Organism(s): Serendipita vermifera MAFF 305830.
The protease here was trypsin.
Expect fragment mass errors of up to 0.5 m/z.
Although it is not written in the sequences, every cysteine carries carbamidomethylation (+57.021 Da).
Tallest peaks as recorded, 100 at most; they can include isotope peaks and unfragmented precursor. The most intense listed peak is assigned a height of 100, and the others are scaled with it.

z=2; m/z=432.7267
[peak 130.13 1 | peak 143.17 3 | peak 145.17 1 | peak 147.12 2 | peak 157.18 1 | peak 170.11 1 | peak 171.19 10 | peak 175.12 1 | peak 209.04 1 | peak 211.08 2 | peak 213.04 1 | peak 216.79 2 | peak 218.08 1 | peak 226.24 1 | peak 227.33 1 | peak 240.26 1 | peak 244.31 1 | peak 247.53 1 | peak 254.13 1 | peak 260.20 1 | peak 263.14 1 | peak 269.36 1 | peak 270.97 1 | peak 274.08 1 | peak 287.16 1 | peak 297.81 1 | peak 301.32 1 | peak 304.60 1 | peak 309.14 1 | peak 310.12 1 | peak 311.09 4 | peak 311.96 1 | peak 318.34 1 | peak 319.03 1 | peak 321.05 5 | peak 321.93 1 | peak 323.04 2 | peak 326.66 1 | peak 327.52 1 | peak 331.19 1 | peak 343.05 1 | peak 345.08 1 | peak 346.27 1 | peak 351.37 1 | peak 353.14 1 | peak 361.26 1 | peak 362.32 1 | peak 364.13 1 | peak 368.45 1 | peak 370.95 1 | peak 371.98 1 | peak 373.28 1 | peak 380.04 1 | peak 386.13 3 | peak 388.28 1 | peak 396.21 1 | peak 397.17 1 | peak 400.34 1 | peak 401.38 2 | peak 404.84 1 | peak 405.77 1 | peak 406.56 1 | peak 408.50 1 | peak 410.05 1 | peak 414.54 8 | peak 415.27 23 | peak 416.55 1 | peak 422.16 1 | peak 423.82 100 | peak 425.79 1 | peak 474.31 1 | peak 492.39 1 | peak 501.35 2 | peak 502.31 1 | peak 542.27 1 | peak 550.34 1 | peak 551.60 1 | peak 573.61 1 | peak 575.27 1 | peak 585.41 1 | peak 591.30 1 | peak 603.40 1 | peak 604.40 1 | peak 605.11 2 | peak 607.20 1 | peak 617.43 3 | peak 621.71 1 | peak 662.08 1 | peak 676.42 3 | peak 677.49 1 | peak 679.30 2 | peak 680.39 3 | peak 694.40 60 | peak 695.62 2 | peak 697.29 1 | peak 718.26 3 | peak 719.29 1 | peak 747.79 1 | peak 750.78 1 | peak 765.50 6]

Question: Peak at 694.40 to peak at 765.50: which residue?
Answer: The spacing of 71.10 matches alanine (A), whose residue mass is 71.04.

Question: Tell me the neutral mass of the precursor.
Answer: 863.439 Da = 2 × (m/z − 1.00728).

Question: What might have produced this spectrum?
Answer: {"VASDFTPK": "90%"}

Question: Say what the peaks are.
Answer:
143.17  a2
147.12  y1
171.19  b2
423.82  precursor-H2O++
676.42  y6-H2O
677.49  y6-H2O isotope
694.40  y6
718.26  b7
719.29  b7 isotope
765.50  y7

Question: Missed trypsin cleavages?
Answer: None present.